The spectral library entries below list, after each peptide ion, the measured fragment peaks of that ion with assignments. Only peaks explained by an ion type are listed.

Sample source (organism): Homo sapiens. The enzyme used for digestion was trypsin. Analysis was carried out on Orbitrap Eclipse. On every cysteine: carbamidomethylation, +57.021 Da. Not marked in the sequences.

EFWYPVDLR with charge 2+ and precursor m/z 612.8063
```text
86.0957(8.9) L/I immonium;
120.0800(9.1) F immonium;
136.0749(19.8) Y immonium;
159.0907(52.6) W immonium;
175.1182(9.1) y1;
249.1225(21.2) a2;
277.1172(10.5) b2;
288.2025(31.0) y2;
300.1790(6.9) y5^2+;
334.1561(10.4) int. FW;
445.1859(11.1) b3-H2O;
463.1968(7.3) b3;
599.3511(100.0) y5;
762.4141(34.4) y6;
948.4957(26.3) y7
```
Reliability: 99%

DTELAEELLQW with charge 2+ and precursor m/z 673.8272
```text
159.0917(26.7) W immonium;
189.0884(25.7) a2;
199.0700(25.2) b2-H2O;
205.0964(100.0) y1;
217.0810(26.8) b2;
242.1498(46.5) int. LQ;
243.1322(19.7) int. EL;
315.1447(91.6) y2-H2O;
316.1293(77.7) y2-NH3;
328.1142(77.3) b3-H2O;
333.1555(69.5) y2;
346.1245(46.0) b3;
372.1781(14.9) int. EEL;
429.2084(17.7) y3-NH3;
443.2116(31.1) int. ELAE;
459.2101(31.7) b4;
512.2307(13.6) b5-H2O;
530.2454(43.5) b5;
641.2818(15.2) b6-H2O;
659.2941(35.2) b6;
770.3246(26.7) b7-H2O;
788.3344(71.0) b7;
883.4006(23.0) b8-H2O;
901.4146(41.8) b8
```
Reliability: 99%